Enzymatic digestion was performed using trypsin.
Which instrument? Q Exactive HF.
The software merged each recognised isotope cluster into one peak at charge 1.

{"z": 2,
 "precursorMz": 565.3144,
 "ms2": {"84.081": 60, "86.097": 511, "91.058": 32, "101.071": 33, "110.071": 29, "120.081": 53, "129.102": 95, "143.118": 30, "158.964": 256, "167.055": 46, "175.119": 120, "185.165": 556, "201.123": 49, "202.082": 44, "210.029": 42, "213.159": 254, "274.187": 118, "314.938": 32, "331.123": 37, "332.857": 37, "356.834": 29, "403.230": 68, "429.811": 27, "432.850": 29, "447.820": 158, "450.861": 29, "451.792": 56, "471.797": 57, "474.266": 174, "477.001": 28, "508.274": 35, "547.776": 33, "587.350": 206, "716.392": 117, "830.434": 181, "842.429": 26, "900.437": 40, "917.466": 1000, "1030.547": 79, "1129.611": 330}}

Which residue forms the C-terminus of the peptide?
R, that is, arginine.

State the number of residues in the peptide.
The peptide is 10 residues long.

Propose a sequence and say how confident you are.
1) VLSNELAEVR, probability 0.99

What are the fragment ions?
86.097: L/I immonium, 175.119: y1, 185.165: a2, 201.123: internal-LS, 202.082: internal-SN, 213.159: b2, 274.187: y2, 331.123: internal-SNE, 403.230: y3, 474.266: y4, 587.350: y5, 716.392: y6, 830.434: y7, 900.437: y8-17, 917.466: y8, 1030.547: y9

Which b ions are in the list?
b2.

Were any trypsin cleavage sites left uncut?
Missed cleavages: none.

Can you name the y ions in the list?
y1, y2, y3, y4, y5, y6, y7, y8 and y9.